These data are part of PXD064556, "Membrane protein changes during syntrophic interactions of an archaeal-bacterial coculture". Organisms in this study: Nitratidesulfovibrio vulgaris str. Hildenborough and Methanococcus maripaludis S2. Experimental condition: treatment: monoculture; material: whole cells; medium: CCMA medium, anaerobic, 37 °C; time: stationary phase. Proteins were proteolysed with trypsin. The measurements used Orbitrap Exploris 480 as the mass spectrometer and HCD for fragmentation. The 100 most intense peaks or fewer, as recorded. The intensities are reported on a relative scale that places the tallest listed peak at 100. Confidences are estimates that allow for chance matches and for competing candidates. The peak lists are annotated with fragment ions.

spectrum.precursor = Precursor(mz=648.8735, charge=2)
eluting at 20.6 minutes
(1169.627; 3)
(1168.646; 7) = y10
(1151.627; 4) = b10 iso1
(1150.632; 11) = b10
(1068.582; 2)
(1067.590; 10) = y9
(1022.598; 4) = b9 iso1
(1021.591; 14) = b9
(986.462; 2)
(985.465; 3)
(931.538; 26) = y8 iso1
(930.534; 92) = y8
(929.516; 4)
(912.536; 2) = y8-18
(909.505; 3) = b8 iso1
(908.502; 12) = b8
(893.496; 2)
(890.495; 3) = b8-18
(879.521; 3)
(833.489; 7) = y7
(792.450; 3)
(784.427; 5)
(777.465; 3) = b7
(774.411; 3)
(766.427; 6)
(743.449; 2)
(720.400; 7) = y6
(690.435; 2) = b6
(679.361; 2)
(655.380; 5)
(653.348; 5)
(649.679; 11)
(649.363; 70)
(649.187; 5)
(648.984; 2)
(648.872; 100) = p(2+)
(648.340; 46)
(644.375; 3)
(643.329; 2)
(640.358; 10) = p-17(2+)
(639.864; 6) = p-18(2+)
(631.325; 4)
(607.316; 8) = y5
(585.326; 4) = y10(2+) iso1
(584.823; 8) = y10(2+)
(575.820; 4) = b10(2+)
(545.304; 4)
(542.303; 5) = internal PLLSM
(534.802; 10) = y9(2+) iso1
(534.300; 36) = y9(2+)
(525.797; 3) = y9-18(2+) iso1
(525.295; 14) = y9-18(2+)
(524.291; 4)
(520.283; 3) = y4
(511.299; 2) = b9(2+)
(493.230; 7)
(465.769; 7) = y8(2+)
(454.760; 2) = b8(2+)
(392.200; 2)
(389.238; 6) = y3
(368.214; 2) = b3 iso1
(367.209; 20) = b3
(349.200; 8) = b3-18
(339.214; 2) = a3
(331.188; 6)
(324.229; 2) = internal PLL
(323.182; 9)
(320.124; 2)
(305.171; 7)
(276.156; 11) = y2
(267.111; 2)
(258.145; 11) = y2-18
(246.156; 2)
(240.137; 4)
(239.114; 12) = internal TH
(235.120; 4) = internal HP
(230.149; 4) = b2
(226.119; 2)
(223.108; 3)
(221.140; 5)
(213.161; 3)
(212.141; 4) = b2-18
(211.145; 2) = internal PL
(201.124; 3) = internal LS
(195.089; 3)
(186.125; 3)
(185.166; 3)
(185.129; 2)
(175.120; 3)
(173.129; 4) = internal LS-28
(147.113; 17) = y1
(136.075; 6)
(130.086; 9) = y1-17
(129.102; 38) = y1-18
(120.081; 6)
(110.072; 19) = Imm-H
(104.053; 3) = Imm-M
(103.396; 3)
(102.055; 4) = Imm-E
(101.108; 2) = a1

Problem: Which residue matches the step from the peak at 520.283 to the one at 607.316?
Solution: The gap equals 87.033 and corresponds to serine (S), which has a residue mass of 87.032.

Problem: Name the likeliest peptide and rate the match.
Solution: KTHPLLSMIEK - high, 99%

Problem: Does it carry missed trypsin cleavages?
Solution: 1 skipped, after K1.

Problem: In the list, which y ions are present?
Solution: y1, y2, y3, y4, y5, y6, y7, y8, y9 and y10.

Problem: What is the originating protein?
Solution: Nicotinate-nucleotide pyrophosphorylase [carboxylating] (nadC, Q6LYV8, Methanococcus maripaludis), residues 130 to 140.

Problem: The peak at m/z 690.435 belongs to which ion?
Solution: m/z 690.435 is labelled b6, which refers to the first 6 residues (KTHPLL), charge 1+.